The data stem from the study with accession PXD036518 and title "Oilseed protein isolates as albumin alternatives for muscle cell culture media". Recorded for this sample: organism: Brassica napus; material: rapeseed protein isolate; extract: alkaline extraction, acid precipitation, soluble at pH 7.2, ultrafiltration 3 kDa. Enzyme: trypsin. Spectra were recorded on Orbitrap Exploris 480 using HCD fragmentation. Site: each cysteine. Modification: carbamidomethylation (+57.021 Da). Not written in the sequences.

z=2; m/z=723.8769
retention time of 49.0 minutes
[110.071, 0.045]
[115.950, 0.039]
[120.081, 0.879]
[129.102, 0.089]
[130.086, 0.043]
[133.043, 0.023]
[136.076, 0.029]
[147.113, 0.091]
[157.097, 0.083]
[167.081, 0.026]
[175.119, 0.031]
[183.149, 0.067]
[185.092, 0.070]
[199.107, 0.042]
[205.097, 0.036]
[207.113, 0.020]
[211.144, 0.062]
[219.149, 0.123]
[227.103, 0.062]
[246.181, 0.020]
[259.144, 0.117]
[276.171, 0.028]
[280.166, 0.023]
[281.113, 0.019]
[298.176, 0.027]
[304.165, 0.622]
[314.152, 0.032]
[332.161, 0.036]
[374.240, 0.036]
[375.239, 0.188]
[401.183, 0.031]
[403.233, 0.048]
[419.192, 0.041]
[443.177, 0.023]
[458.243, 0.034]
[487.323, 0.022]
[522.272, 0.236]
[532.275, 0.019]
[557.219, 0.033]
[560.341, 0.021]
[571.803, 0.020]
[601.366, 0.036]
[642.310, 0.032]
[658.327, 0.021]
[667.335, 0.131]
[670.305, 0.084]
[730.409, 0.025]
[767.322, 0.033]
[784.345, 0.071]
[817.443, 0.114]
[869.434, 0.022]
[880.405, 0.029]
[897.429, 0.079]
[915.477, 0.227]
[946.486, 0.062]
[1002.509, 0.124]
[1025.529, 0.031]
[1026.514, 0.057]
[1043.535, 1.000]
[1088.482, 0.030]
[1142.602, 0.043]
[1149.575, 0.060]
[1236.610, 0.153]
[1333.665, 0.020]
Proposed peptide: LPSFSPEESNLVK
Reliability: 0.99
Other candidates: nothing close
Calculated mass: 1445.7402 Da; Error: -0.7 ppm; Intensity explained: 40%; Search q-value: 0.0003; Residues the ladder does not order: P6-E8, S9-N10
What each peak is:
ion	m/z
imm(F)	120.081
y1-H2O	129.102
y1-NH3	130.086
y1	147.113
a2	183.149
b2	211.144
y2	246.181
b3-H2O	280.166
b3	298.176
int. PSF-H2O	314.152
int. PSF	332.161
int. PSFS	419.192
int. SPEE	443.177
y8^2	458.243
b5	532.275
int. PEESN	557.219
y5	560.341
y12-H2O^2	658.327
y12^2	667.335
int. PEESNL	670.305
y8	915.477
y9	1002.509
b10	1088.482
y10	1149.575
y11	1236.610
y12	1333.665
Likely also present: VGFVPESENLNIK (2+, m/z 723.39): b2 157.097, b3 304.165, y3 374.240, b4 403.233, y4 487.323, y5 601.366, y6 730.409, y7 817.443, y8 946.486, y9 1043.535, y10 1142.602